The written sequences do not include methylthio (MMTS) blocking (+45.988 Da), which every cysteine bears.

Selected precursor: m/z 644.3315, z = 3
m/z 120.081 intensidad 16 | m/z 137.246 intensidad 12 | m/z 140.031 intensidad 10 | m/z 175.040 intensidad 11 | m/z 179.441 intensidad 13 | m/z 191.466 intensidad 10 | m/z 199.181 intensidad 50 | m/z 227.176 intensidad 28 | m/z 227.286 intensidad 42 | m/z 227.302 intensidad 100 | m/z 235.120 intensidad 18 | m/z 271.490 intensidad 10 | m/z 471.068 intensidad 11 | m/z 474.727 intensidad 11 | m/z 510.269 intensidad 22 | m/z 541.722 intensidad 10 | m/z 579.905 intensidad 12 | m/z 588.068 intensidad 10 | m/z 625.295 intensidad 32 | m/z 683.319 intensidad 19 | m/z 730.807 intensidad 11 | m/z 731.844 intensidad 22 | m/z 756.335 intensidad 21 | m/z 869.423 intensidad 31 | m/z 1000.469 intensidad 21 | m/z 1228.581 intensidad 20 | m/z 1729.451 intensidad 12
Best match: LLLEPHDLMLMDFTSR - 0.99
Theoretical neutral mass: 1929.9692 Da | Error: +1.8 ppm | Matched intensity: 51% | Bonds covered: 9 of 15 | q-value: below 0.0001 | Measured neutral mass: 1929.973 Da | Order not shown by the fragments: L3-E4, D7-L8, F13-R16
Assigned peaks: 120.081: Imm-F; 199.181: a2; 227.176: b2; 235.120: PH internal; 510.269: y4; 625.295: y5; 683.319: y11^2+; 731.844: y12^2+; 756.335: y6; 869.423: y7; 1000.469: y8; 1228.581: y10

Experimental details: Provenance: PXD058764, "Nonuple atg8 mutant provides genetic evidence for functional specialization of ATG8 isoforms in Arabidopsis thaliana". Sampled organism(s): Arabidopsis thaliana. Sample conditions: strain: Col-0; material: seedlings, 7-day-old; extract: streptavidin pull-down of biotinylated proteins, on-bead trypsin digest. The digesting enzyme was trypsin. Precursors were fragmented using HCD; instrument: Orbitrap Exploris 480.